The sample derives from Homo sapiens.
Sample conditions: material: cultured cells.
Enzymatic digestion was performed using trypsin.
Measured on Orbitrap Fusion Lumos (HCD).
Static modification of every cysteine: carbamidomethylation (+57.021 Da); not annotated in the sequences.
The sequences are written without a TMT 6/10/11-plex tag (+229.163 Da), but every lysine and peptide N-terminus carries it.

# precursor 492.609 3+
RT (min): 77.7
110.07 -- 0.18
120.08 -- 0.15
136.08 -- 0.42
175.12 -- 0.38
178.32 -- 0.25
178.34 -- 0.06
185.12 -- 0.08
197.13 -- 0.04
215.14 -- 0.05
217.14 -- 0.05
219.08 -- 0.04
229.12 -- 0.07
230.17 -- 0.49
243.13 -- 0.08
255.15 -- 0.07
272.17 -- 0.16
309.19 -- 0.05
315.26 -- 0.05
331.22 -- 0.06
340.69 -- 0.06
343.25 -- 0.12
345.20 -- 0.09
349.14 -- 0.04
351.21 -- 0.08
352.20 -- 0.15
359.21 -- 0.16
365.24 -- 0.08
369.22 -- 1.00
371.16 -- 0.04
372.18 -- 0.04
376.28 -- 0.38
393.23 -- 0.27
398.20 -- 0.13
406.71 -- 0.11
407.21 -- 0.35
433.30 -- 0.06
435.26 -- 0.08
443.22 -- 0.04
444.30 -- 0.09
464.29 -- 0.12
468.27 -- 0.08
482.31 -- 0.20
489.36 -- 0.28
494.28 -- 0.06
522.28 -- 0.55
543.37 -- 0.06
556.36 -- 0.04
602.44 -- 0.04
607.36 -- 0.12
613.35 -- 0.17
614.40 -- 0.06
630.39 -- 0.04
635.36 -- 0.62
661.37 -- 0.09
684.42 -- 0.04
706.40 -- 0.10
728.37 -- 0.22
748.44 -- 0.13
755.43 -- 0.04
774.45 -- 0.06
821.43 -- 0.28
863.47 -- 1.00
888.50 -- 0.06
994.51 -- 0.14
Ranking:
1) EYLLDMIPPR 99%
Modifications: only the fixed ones
Formula: C65[13C]4H111N14[15N]O18S
Monoisotopic mass: 1474.8057 Da
Bond coverage: 9 of 9
Observed mass: 1474.805 Da
Fragment matches: 175.12 (y(1)), 272.17 (y(2)), 369.22 (y(3)), 185.12 (y(3)^2+), 482.31 (y(4)), 613.35 (y(5)), 728.37 (y(6)), 359.21 (b(1)), 522.28 (b(2)), 635.36 (b(3)), 748.44 (b(4)), 863.47 (b(5)), 994.51 (b(6)), 255.15 (y(2)-17), 351.21 (y(3)-18), 352.20 (y(3)-17), 464.29 (y(4)-18), 331.22 (a(1)), 494.28 (a(2)), 607.36 (a(3)), 229.12 (internal LD), 136.08 (imm. Y), 230.17 (cleaved tag)